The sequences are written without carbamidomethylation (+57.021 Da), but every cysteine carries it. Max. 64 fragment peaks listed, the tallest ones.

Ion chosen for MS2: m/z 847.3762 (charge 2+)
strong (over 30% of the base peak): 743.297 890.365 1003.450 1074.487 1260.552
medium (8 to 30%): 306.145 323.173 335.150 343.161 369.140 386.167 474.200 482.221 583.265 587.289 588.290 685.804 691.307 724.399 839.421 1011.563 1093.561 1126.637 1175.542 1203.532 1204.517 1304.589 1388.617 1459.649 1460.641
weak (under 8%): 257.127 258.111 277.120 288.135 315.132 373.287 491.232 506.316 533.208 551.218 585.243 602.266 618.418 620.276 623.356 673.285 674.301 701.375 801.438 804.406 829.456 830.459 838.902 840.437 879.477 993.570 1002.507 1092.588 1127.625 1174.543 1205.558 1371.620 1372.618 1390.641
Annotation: 257.127 internal AQG; 258.111 internal GEA; 288.135 b(3)-H2O; 306.145 b(3); 315.132 internal QGE; 335.150 y(2); 386.167 internal AQGE; 474.200 b(5)-NH3; 482.221 y(3); 583.265 y(4); 602.266 y(9)²⁺; 685.804 y(11)-H2O²⁺; 691.307 b(7); 743.297 y(5); 890.365 y(6); 1003.450 y(7); 1074.487 y(8); 1203.532 y(9); 1260.552 y(10); 1388.617 y(11); 1459.649 y(12); 1460.641 y(12) 13C
Best hit: SFAQGEAIFCTFCR, probability 0.99
Modifications: only the fixed ones; Formula: C74H108N20O22S2; Monoisotopic mass: 1692.7388 Da; Mass error: -0.6 ppm; Backbone bonds with an ion: 11 of 13; Precursor neutral mass: 1692.738 Da; Peptide ends: one end was not made by the enzyme

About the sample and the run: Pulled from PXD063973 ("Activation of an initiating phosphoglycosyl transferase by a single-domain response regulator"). Sample species: Myxococcus xanthus DK 1622. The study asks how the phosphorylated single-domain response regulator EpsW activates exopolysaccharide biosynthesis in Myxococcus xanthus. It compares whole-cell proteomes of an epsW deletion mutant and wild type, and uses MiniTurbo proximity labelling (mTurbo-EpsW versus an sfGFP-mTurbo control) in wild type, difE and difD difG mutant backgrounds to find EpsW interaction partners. Recorded for this sample: strain: DK1622 background; material: cells. enzyme=trypsin. Fragmentation by HCD; spectra measured on Orbitrap Exploris 480.